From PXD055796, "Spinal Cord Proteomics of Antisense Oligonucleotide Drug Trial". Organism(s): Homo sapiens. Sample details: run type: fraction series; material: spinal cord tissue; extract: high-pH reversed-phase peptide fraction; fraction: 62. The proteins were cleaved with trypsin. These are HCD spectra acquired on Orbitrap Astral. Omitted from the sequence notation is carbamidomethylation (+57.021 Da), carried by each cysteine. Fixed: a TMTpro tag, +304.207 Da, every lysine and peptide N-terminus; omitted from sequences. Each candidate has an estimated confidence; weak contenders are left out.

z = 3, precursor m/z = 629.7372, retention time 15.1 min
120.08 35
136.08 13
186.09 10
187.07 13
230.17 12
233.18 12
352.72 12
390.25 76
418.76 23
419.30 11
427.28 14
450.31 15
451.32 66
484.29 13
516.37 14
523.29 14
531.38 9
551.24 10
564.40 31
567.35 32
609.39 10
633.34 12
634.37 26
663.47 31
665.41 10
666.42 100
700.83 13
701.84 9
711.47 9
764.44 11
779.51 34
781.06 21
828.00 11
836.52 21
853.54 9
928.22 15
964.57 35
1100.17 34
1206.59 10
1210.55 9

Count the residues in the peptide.
Length: 11 residues.

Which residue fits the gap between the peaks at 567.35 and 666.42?
The gap equals 99.07 and corresponds to valine (V), which has a residue mass of 99.07.

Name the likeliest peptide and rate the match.
YVVLGQFLVLK
Estimated probability: 99%

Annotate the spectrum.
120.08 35 immonium F
136.08 13 immonium Y
186.09 10 internal-GQ
187.07 13 unassigned
230.17 12 unassigned
233.18 12 unassigned
352.72 12 unassigned
390.25 76 unassigned
418.76 23 unassigned
419.30 11 unassigned
427.28 14 unassigned
450.31 15 unassigned
451.32 66 y1
484.29 13 unassigned
516.37 14 unassigned
523.29 14 unassigned
531.38 9 unassigned
551.24 10 unassigned
564.40 31 y2
567.35 32 b2
609.39 10 unassigned
633.34 12 unassigned
634.37 26 unassigned
663.47 31 y3
665.41 10 unassigned
666.42 100 b3
700.83 13 unassigned
701.84 9 unassigned
711.47 9 unassigned
764.44 11 unassigned
779.51 34 b4
781.06 21 unassigned
828.00 11 unassigned
836.52 21 b5
853.54 9 unassigned
928.22 15 unassigned
964.57 35 b6
1100.17 34 unassigned
1206.59 10 unassigned
1210.55 9 unassigned